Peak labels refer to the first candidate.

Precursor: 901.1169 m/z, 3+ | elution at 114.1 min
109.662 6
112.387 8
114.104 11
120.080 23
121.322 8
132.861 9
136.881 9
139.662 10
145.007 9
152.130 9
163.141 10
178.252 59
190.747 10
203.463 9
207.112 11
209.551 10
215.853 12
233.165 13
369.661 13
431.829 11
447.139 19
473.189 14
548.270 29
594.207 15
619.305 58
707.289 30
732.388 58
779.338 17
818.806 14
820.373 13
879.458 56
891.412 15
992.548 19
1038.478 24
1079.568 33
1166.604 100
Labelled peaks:
* 1166.60 = y11
* 619.31 = y6
* 732.39 = y7
* 879.46 = y8
* 1079.57 = y10
* 707.29 = b6
* 548.27 = y5
* 1038.48 = b9
* 120.08 = imm. F
* 992.55 = y9
* 447.14 = int(SDDE)
* 594.21 = b5
* 891.41 = b8
* 473.19 = int(DDEI)
* 820.37 = b7
* 207.11 = a2
What it could be: {"FSDDEIIAFLNNGVSSLFIASQDAK": "99%"}
Modifications: none | Molecular formula: C121H185N29O41 | Calculated monoisotopic mass: 2700.3283 Da | Bond coverage: 12 of 24 | Neutral mass: 2700.329 Da | Residues the ladder does not order: F1-E5, L10-V14, S21-K25

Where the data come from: The sample: organism: Saccharomyces cerevisiae. The peptides result from digestion with trypsin. Frag. method: HCD.